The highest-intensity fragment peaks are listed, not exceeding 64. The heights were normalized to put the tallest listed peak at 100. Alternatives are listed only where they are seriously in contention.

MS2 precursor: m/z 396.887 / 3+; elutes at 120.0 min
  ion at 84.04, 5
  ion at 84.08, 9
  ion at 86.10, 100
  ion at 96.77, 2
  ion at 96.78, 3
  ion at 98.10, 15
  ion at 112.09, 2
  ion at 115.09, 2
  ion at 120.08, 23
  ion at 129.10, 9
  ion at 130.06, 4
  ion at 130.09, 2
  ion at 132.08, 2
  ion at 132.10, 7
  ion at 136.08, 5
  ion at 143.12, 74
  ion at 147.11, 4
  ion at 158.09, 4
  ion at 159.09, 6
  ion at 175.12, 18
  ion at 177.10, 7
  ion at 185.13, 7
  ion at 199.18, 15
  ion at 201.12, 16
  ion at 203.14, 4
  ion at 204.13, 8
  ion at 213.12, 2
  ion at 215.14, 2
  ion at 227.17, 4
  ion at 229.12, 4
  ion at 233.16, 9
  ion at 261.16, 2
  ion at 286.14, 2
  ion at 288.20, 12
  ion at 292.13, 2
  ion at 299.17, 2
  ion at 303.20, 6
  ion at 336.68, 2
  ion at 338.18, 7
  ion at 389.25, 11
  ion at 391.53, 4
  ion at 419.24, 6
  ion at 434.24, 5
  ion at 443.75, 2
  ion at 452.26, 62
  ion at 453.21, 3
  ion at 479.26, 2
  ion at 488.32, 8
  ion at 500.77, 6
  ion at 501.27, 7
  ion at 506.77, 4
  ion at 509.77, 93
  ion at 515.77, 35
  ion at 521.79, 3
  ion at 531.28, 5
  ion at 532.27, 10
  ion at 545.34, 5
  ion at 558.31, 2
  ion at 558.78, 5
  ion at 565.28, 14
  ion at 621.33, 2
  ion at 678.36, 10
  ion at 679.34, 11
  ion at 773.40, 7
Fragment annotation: 84.04 [Q-NH3 immonium]; 86.10 [L/I immonium]; 112.09 [R-NH3 immonium]; 120.08 [F immonium]; 143.12 [a1]; 158.09 [y1-NH3]; 175.12 [y1]; 201.12 [LS internal]; 229.12 [DL internal]; 286.14 [b2]; 419.24 [y3]; 434.24 [b7 2+]; 443.75 [y7-NH3 2+]; 452.26 [y7 2+]; 500.77 [y8-H2O 2+]; 509.77 [y8 2+]; 558.31 [y4-NH3]; 773.40 [y6-NH3]
Peptide: (+57.02)-IDLSQRPFR
Confidence in the match: 90%
Modified residues: carbamidomethylation on the N-terminus
Formula: C52H85N17O15
Backbone bonds with an ion: 5 of 8
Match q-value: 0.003
Precursor neutral mass: 1187.639 Da

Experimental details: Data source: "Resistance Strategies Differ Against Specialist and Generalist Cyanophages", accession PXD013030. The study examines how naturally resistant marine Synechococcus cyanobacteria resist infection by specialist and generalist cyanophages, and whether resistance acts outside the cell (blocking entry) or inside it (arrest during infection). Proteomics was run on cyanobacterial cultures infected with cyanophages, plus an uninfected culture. The sample: organism: Synechococcus; treatment: cyanophage infection. The peptides come from proteins digested with trypsin. Instrument: Q Exactive (fragmentation by HCD).